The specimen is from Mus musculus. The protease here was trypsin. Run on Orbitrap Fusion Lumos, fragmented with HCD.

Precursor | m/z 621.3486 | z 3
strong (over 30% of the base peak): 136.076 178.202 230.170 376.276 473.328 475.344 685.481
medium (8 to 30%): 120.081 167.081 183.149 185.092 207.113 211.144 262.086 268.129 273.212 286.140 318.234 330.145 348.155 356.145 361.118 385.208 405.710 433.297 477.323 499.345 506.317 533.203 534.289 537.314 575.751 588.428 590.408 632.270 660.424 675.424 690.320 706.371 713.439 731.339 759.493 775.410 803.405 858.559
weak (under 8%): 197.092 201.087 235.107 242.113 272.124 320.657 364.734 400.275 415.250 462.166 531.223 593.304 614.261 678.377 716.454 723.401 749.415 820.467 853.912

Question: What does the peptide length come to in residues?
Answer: Residue count: 15.

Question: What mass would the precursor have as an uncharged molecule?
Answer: 1861.024 Da, calculated as (m/z − 1.00728) × 3.

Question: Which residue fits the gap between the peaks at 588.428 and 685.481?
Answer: Gap of 97.053 observed, consistent with residue mass 97.053 for proline (P).

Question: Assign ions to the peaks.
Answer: 376.276 y1 +K[TMT6plex] | 475.344 y2 +V | 588.428 y3 +I | 685.481 y4 +P | 262.086 b2 +TC[Carbamidomethyl] | 462.166 b4 +AE | 533.203 b5 +A | 632.270 b6 +V | 731.339 b7 +V | 614.261 b6-H2O | 272.124 internal AEA | 330.145 internal PSY-H2O | 348.155 internal PSY | 361.118 internal C[Carbamidomethyl]AE | 136.076 immonium Y | 230.170 cleaved tag

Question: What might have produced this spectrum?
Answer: {"TC[Carbamidomethyl]AEAVVPSYVPIVK[TMT6plex]": 0.99}

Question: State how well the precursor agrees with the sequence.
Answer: m/z (calc) = 621.3480; error = +0.9 ppm.

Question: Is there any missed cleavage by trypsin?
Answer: No, none.